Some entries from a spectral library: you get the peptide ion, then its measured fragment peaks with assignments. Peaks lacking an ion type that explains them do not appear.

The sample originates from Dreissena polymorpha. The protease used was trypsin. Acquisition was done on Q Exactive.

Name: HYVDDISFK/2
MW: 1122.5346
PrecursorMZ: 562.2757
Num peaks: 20
84.081 53 imm. K-NH3
86.097 54 imm. L/I
101.108 6 imm. K
110.072 100 imm. H
120.081 52 imm. F
129.102 83 y(1)-H2O
130.086 23 y(1)-NH3
136.076 20 imm. Y
147.113 39 y(1)
273.135 28 a(2)
294.181 11 y(2)
301.129 29 b(2)
381.213 16 y(3)
382.190 6 b(3)-H2O
494.300 9 y(4)
630.250 15 b(5)
743.336 6 b(6)
823.421 13 y(7)
830.369 5 b(7)
986.475 14 y(8)
Chance of being right: 99%

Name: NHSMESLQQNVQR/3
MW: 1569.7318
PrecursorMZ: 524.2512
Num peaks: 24
110.071 18 imm. H
175.119 60 y(1)
225.098 10 int. HS
235.081 29 b(2)-NH3
252.109 81 b(2)
286.150 23 y(2)-NH3
303.176 39 y(2)
321.129 19 b(3)-H2O
339.140 35 b(3)
402.246 27 y(3)
452.169 15 b(4)-H2O
470.179 13 b(4)
499.262 17 y(4)-NH3
516.289 62 y(4)
582.197 11 b(5)-NH3
599.224 29 b(5)
627.319 32 y(5)-NH3
644.348 100 y(5)
668.241 61 b(6)-H2O
686.253 57 b(6)
755.380 52 y(6)-NH3
772.404 46 y(6)
781.327 15 b(7)-H2O
799.337 6 b(7)
Chance of being right: 99%

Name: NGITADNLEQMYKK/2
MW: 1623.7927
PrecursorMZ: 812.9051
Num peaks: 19
129.102 96 y(1)-H2O
130.086 11 y(1)-NH3
136.076 25 imm. Y
144.076 23 a(2)
147.112 29 y(1)
172.072 100 b(2)
215.138 8 int. IT
285.158 59 b(3)
368.188 8 b(4)-H2O
438.269 12 y(3)
569.307 9 y(4)
680.342 8 y(5)-NH3
697.369 11 y(5)
826.408 10 y(6)
939.484 9 y(7)
1053.536 23 y(8)
1168.559 35 y(9)
1239.599 27 y(10)
1340.651 63 y(11)
Chance of being right: 99%

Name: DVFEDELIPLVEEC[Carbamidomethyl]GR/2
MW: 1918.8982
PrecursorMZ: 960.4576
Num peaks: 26
175.119 14 y(1)
187.108 26 a(2)
215.102 29 b(2)
243.133 12 int. EL
245.076 21 int. ED
277.118 34 int. FE
358.160 25 int. DEL
362.171 22 b(3)
374.118 12 int. EDE
392.147 30 int. FED
491.215 21 b(4)
588.230 11 b(5)-H2O
606.239 20 b(5)
650.256 31 y(5)
707.290 10 a(6)
717.271 10 b(6)-H2O
735.282 36 b(6)
830.350 11 b(7)-H2O
848.367 26 b(7)
862.408 11 y(7)
942.433 17 y(8)-NH3
1072.546 100 y(9)
1185.629 48 y(10)
1314.678 24 y(11)
1429.693 31 y(12)
1558.739 14 y(13)
Chance of being right: 99%

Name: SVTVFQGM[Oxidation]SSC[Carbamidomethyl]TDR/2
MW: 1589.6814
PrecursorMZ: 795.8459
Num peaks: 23
120.081 34 imm. F
159.113 56 a(2)
173.128 29 int. VT-CO
175.119 48 y(1)
183.113 13 int. VT-H2O
187.107 42 b(2)
201.124 24 int. VT
270.144 100 b(3)-H2O
276.134 15 int. FQ
288.155 59 b(3)
369.214 45 b(4)-H2O
551.226 6 y(4)
638.255 7 y(5)
725.284 26 y(6)
865.347 73 y(8)-CH4SO
872.315 6 y(7)
929.345 62 y(8)
993.410 39 y(9)-CH4SO
1057.404 30 y(9)
1140.476 78 y(10)-CH4SO
1204.461 49 y(10)
1303.545 6 y(11)
1340.594 16 y(12)-CH4SO
Chance of being right: 99%